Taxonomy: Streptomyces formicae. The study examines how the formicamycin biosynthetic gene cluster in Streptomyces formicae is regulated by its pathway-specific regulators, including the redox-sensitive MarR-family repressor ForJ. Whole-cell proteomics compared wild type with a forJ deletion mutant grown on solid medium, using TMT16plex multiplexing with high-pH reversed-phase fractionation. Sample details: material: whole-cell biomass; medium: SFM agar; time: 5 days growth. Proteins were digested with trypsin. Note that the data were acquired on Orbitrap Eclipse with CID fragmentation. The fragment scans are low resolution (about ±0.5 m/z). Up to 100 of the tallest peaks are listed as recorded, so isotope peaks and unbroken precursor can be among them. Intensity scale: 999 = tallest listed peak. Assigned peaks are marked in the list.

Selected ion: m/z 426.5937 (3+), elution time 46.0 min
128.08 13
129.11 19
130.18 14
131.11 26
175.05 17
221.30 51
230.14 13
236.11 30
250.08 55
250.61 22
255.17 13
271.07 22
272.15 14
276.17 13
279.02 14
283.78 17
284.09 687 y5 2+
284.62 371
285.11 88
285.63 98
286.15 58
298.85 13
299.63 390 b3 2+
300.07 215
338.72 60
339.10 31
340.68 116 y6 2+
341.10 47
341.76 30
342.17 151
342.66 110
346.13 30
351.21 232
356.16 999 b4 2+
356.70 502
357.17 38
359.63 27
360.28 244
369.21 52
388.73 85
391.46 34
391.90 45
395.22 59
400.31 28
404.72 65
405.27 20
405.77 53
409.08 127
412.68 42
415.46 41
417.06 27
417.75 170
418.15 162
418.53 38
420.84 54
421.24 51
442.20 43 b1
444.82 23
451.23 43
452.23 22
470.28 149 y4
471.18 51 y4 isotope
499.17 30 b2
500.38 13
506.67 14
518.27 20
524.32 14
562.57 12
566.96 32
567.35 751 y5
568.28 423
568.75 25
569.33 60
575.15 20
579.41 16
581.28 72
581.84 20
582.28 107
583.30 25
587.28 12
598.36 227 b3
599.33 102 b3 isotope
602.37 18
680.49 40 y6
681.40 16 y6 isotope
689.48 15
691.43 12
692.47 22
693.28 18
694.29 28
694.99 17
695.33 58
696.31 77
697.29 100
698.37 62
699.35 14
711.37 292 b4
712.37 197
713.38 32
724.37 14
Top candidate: [+304.2071]-HGVIPPTPR (prob. 99%)
Modifications: a TMTpro tag on the N-terminus | Formula: C52[13C]7H97N15[15N]2O14 | Error: +1.3 ppm | Backbone bonds with an ion: 5 of 8 | Protein: Polyketide chain length factor (KY5_6668c, A0A291QJK1) | Position in protein: 355-363 | Order not fixed by the main ion series: P6-R9